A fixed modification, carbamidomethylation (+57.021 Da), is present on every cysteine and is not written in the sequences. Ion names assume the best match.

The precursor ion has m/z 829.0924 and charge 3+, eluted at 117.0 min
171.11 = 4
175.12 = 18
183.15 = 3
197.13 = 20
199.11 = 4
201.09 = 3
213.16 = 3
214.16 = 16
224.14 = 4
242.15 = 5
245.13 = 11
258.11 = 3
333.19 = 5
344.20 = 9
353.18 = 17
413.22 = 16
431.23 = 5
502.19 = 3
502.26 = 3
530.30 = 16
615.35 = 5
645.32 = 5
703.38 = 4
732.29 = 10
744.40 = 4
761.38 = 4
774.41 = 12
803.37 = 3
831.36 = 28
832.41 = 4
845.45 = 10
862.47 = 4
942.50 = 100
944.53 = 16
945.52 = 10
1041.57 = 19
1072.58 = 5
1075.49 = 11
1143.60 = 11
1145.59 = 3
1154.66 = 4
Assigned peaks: {"175.12": "y1", "431.23": "y4", "530.30": "y5", "645.32": "y6", "744.40": "y7", "845.45": "y8", "942.50": "y9", "1041.57": "y10", "1154.66": "y11", "258.11": "b3", "171.11": "int. PT-CO", "197.13": "int. VP", "199.11": "int. PT", "213.16": "int. IV", "245.13": "int. PF", "344.20": "int. VPF", "502.26": "int. PFVSA", "615.35": "int. PFVSAI"}
Proposed sequence: AGENEVMVPFVSAIVPTVDVQAGR
P(correct): 90%
Other candidates: -
Mods: none
Elemental formula: C109H177N29O35S
Mass error: -5.2 ppm
Source protein: Ribosome maturation factor RimM (rimM, A0ACD4B1K8)
Location: 151-174
Measured neutral mass: 2484.255 Da

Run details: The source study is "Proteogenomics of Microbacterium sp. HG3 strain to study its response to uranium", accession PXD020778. Sample source (organism): Microbacterium sp. Experimental condition: strain: HG3. The digest was prepared with trypsin. Which instrument? Q Exactive HF.